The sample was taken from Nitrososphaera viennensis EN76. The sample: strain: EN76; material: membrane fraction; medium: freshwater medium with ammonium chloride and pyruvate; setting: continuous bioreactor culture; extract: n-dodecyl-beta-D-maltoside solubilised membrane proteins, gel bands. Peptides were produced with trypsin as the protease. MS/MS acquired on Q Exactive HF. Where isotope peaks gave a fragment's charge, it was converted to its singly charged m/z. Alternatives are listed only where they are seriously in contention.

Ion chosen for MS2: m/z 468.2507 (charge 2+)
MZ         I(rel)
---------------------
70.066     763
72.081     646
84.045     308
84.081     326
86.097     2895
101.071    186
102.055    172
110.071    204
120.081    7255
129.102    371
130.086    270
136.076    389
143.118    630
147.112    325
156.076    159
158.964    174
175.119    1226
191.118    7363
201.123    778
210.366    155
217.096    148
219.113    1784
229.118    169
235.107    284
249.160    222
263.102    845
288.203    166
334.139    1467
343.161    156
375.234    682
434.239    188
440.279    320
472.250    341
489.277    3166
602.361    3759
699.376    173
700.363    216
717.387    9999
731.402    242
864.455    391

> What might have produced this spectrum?
AFDINSLR (prob. 0.99)

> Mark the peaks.
y1 at 175.119; y2 at 288.203; y3 at 375.234; y4 at 489.277; y5 at 602.361; y6 at 717.387; y7 at 864.455; b2 at 219.113; b3 at 334.139; y4-17 at 472.250; y6-18 at 699.376; y6-17 at 700.363; a2 at 191.118; internal SL at 201.123; internal DI at 229.118; internal FD-28 at 235.107; internal FD at 263.102; internal DIN at 343.161; imm. L/I at 86.097; imm. F at 120.081

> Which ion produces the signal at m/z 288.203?
At m/z 288.203 the ion is y2, which denotes the last 2 residues (LR), charge 1+.

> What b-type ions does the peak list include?
b2 and b3.

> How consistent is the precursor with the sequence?
Compared with the calculated m/z (468.2509), the error amounts to -0.4 ppm.

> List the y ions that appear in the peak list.
y1, y2, y3, y4, y5, y6 and y7.